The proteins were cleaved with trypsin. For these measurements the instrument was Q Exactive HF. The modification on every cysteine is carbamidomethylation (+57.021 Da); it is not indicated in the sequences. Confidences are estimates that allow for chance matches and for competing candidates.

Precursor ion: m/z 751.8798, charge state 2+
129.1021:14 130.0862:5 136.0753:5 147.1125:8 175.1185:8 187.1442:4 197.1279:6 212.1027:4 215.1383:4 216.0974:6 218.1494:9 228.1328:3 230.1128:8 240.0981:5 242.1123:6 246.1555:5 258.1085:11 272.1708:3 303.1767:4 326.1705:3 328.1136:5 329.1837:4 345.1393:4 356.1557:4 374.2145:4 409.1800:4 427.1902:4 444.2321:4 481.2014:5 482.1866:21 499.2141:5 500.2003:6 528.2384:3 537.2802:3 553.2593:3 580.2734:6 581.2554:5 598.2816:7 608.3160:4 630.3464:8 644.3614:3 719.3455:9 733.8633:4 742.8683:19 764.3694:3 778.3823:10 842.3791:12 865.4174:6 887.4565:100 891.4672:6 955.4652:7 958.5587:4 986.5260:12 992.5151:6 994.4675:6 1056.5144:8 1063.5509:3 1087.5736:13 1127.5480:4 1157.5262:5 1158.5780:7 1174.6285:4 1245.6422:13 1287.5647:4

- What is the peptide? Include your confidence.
  1. QESATVPSSLQEAR | 0.99

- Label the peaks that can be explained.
  y1 at 175.1185; int VP at 197.1279; a2 at 230.1128; b2-H2O at 240.0981; y2 at 246.1555; b2 at 258.1085; b3-NH3 at 328.1136; int SLQ at 329.1837; b3 at 345.1393; y8^2 at 444.2321; b5-H2O at 499.2141; b5-NH3 at 500.2003; b6-H2O at 598.2816; precursor-H2O^2 at 742.8683; y8 at 887.4565; y9 at 986.5260; y10 at 1087.5736; y12 at 1245.6422
Looks chimeric with: AGTGSATLSM[Oxidation]AYAGAR [z=2] - y3 at 303.1767; y4 at 374.2145; y5 at 537.2802; y6 at 608.3160; y8 at 842.3791; y9 at 955.4652; y10 at 1056.5144; y11 at 1127.5480